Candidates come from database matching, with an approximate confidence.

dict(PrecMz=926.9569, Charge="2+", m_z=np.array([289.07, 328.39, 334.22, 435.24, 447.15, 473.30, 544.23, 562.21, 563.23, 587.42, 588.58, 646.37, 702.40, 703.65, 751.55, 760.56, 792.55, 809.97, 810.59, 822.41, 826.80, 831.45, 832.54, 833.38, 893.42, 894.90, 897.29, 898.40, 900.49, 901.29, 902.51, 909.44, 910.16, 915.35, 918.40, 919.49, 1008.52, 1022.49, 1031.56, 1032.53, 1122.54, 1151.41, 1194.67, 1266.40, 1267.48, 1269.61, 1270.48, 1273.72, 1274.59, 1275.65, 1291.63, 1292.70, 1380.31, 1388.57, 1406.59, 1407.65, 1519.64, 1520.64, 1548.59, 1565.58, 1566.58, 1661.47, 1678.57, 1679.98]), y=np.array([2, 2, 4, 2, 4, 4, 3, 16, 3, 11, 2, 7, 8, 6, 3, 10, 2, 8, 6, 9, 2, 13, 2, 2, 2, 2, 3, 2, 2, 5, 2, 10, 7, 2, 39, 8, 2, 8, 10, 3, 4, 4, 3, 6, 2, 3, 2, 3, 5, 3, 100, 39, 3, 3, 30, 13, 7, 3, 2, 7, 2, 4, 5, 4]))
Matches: {"AYVLDPYLSEDNGQIR": "near certain, 99%"}
Calculated mass: 1851.9003 Da | Precursor mass error: -0.6 ppm | Matched intensity: 84% | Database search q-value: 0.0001 | Measured neutral mass: 1851.899 Da
Peak labels: y11 1291.63, y8 918.40, y11+i 1292.70, y12 1406.59, b5 562.21, y12+i 1407.65, y7 831.45, y5 587.42, y13(2+) 760.56, y9 1031.56, b7 822.41, y14(2+) 809.97, b9 1022.49, y6 702.40, y8+i 919.49, y11(2+) 646.37, y13 1519.64, b14 1565.58, b11 1266.40, b15 1678.57, y8-NH3 901.29, y11-NH3 1274.59, b3 334.22, b4 447.15, b10 1151.41, y4 473.30, y11-NH3+i 1275.65, b5+i 563.23, y13+i 1520.64, y12-H2O 1388.57, y9+i 1032.53, y11-H2O 1273.72, y10 1194.67, b5-H2O 544.23, y5+i 588.58, y7+i 832.54, b14-NH3 1548.59, b14+i 1566.58, y8-H2O 900.49, b11+i 1267.48

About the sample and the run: The study's record names Bathymodiolus thermophilus and Bathymodiolus azoricus. Experimental condition: material: gill tissue. Digest: trypsin. Fragments were measured at unit resolution, so match them within 0.5 m/z.